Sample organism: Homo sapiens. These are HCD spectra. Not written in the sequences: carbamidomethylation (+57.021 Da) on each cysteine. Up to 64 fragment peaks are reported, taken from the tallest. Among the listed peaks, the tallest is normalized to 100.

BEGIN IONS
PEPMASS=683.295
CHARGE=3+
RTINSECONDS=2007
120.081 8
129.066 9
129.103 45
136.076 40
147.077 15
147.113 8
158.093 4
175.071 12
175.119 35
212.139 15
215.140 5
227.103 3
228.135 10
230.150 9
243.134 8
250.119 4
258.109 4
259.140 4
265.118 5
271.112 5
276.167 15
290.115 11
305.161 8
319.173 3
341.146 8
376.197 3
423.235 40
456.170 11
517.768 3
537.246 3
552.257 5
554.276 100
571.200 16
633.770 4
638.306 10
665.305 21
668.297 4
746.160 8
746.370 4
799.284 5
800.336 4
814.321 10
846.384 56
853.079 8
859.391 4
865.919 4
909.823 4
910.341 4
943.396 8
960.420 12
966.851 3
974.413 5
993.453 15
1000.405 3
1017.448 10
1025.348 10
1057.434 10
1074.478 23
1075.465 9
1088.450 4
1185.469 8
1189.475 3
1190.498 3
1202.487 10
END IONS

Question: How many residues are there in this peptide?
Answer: 18 amino acid residues.

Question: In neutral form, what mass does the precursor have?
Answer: 2046.863 Da, obtained as 3 × (m/z − 1.00728).

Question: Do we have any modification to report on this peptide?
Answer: No reportable modification.

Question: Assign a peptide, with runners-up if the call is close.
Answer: SSTKPENDDGGNYEMFTR
Confidence in the match: 99%

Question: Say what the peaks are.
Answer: F immonium at 120.081; Y immonium at 136.076; a2 at 147.077; y1-NH3 at 158.093; b2 at 175.071; y1 at 175.119; int. TK-H2O at 212.139; int. PE at 227.103; int. TK at 230.150; b3-H2O at 258.109; y2-NH3 at 259.140; y2 at 276.167; int. PEN at 341.146; y3 at 423.235; int. PEND at 456.170; y4-NH3 at 537.246; y4 at 554.276; int. PENDD at 571.200; y5-H2O at 665.305; y14-NH3²⁺ at 814.321; y6 at 846.384; b8 at 859.391; y7-NH3 at 943.396; y7 at 960.420; b9 at 974.413; y8-NH3 at 1000.405; y8 at 1017.448; y9-NH3 at 1057.434; y9 at 1074.478; b11 at 1088.450; b12-NH3 at 1185.469; b12 at 1202.487

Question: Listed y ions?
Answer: y1, y2, y3, y4, y6, y7, y8 and y9.